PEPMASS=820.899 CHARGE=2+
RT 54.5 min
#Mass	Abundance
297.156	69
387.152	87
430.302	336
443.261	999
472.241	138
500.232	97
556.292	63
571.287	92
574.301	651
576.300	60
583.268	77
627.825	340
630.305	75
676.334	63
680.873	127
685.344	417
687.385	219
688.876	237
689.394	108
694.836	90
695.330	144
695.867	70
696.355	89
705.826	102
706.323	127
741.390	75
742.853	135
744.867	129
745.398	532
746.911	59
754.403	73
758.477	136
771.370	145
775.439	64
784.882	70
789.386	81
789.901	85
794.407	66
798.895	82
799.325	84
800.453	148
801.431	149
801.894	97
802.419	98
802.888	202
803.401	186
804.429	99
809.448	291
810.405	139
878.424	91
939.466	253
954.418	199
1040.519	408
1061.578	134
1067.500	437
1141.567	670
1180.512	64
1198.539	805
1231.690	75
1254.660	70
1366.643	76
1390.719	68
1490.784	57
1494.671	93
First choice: VGDN[+0.9840]ITTDHIMPAGAK
Posterior probability: 99%
Alternatives: nothing close
Modified residues: deamidation on N4
Formula: C69H113N19O25S
Share of listed intensity explained: 57%
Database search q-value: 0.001
Neutral mass: 1639.783 Da
Labelled peaks:
* 443.261 = y5+
* 574.301 = y6+
* 687.385 = y7+
* 939.466 = y9+
* 1040.519 = y10+
* 1141.567 = y11+
* 571.287 = y11++
* 1254.660 = y12+
* 627.825 = y12++
* 685.344 = y13++
* 742.853 = y14++
* 771.370 = y15++
* 387.152 = b4+
* 500.232 = b5+
* 954.418 = b9+
* 1067.500 = b10+
* 1198.539 = b11+
* 1366.643 = b13+
* 1494.671 = b15+
* 676.334 = y13-H2O++
* 583.268 = b6-H2O+
* 1180.512 = b11-H2O+
* 472.241 = a5+
* 297.156 = internal-PAGA

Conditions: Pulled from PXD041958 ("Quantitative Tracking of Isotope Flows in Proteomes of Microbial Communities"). Experimental condition: organism: acid mine drainage microbial community; material: biofilm; time: time point 0; setting: laboratory bioreactor, 40 °C, aerobic. The proteins had been digested by trypsin. Spectra were acquired by CID fragmentation; the instrument was LTQ Orbitrap Velos.